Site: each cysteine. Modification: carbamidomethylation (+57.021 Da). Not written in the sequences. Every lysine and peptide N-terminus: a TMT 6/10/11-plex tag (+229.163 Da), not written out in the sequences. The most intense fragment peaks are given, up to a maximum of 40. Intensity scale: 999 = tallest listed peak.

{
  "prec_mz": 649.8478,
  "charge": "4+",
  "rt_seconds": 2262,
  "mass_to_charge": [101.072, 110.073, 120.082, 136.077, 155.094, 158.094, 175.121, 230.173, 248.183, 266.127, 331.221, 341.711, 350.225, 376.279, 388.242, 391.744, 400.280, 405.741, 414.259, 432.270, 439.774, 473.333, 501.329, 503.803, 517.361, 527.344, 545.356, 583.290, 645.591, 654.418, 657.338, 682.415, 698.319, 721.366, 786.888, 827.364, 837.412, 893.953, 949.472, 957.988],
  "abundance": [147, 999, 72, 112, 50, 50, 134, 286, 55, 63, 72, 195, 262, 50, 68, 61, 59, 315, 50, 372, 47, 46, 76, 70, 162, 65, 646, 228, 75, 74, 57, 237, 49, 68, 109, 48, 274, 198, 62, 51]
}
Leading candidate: TTIHQLTMQKEEDTSGYR
P(correct): 0.99
Formula: C105[13C]8H184N28[15N]2O37S
Calculated mass: 2595.3368 Da
Error: +9.7 ppm
Explained intensity: 86%
Cleavages seen: 13 of 17
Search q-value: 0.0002
Observed mass: 2595.362 Da
Residues the ladder does not order: K10-E11, T14-Y17
Explained peaks: 175.121 = y1 +R; 583.290 = y5; 698.319 = y6 +D; 827.364 = y7 +E; 657.338 = y9^2 +KE; 721.366 = y10^2 +Q; 786.888 = y11^2 +M; 837.412 = y12^2 +T; 893.953 = y13^2 +L; 957.988 = y14^2 +Q; 331.221 = b1 +T; 432.270 = b2 +T; 545.356 = b3 +I; 682.415 = b4 +H; 341.711 = b4^2; 405.741 = b5^2 +Q; 158.094 = y1-NH3; 949.472 = y14-NH3^2; 414.259 = b2-H2O; 527.344 = b3-H2O; 503.803 = b7-H2O^2; 517.361 = a3; 654.418 = a4; 645.591 = parent-NH3^4; 266.127 = HQ internal; 101.072 = immonium Q; 110.073 = immonium H; 136.077 = immonium Y; 230.173 = tag ion

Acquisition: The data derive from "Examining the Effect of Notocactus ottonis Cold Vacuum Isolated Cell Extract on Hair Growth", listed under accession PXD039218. Sample details: organism: Mus musculus; material: skin; treatment: vehicle (propylene glycol, ethanol, water); time: 1 week; fraction: 4. Enzymatic digestion was performed using trypsin. Fragmentation was carried out by HCD, with Q Exactive as the instrument.